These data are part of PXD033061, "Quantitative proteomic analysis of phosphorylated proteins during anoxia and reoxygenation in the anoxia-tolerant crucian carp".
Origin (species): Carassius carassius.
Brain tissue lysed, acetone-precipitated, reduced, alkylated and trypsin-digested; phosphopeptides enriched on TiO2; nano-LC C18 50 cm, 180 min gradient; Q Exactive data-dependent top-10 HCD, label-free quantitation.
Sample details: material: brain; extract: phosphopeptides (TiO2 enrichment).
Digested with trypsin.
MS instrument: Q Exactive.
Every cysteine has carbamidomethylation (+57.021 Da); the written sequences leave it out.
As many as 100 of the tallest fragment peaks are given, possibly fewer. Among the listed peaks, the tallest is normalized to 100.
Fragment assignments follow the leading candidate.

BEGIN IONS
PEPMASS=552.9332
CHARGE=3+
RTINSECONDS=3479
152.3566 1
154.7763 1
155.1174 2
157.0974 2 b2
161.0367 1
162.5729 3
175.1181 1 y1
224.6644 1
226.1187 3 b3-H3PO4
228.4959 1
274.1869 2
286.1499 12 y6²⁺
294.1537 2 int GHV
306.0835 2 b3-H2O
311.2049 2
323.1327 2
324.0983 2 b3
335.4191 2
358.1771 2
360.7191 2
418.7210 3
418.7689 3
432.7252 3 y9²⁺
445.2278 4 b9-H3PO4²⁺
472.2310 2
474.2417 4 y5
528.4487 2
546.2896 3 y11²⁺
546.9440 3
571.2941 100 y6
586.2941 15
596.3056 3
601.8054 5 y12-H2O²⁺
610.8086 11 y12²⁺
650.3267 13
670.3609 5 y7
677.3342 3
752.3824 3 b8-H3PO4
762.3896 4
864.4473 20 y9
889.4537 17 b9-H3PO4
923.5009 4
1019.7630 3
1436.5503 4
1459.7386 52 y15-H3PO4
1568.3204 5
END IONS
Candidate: VGS(+79.97)LENIGHVPGGGQR [0.99]
Intensity explained: 73%
Cleavages seen: 9 of 15